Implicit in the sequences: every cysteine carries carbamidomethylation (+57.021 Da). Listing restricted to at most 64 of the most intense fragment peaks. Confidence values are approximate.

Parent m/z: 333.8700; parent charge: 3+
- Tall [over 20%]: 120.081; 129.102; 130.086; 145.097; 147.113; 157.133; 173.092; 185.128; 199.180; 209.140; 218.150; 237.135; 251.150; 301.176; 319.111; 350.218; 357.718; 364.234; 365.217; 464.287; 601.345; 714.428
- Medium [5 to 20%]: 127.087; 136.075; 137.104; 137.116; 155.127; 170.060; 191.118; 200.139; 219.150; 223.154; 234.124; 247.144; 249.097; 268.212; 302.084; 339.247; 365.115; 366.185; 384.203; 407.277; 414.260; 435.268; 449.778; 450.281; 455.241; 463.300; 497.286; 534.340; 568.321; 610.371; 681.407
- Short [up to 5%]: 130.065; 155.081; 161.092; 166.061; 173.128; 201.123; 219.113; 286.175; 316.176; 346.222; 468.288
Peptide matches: {"TALLHVFAK": "high"}
Mods: none
Elemental formula: C48H78N12O11
Calculated monoisotopic mass: 998.5913 Da
Precursor mass error: -3.1 ppm
Share of listed intensity explained: 78%
Bond coverage: 8 of 8
Measured neutral mass: 998.588 Da
Marked peaks: y1 at 147.113, y2 at 218.150, y3 at 365.217, y4 at 464.287, y5 at 601.345, y5 2+ at 301.176, y6 at 714.428, y6 2+ at 357.718, y7 2+ at 414.260, y8 2+ at 449.778, b2 at 173.092, b3 at 286.175, y1-H2O at 129.102, y1-NH3 at 130.086, y2-H2O at 200.139, y2-NH3 at 201.123, b2-H2O at 155.081, a2 at 145.097, AL-CO internal at 157.133, AL internal at 185.128, FA-CO internal at 191.118, HV-CO internal at 209.140, FA internal at 219.113, VF-CO internal at 219.150, LH-CO internal at 223.154, HV internal at 237.135, VF internal at 247.144, LH internal at 251.150, LHV internal at 350.218, LLH internal at 364.234, HVF internal at 384.203, ALLH internal at 435.268, HVFA internal at 455.241, LLHV internal at 463.300, LHVF internal at 497.286, immonium F at 120.081

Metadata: Sample: Homo sapiens. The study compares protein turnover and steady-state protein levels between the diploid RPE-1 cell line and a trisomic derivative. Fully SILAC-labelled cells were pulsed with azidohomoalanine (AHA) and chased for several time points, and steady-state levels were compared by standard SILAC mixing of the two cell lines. Recorded for this sample: strain: RPE-1; material: cells; time: 2 h chase. Digested with trypsin. Fragmentation type: HCD.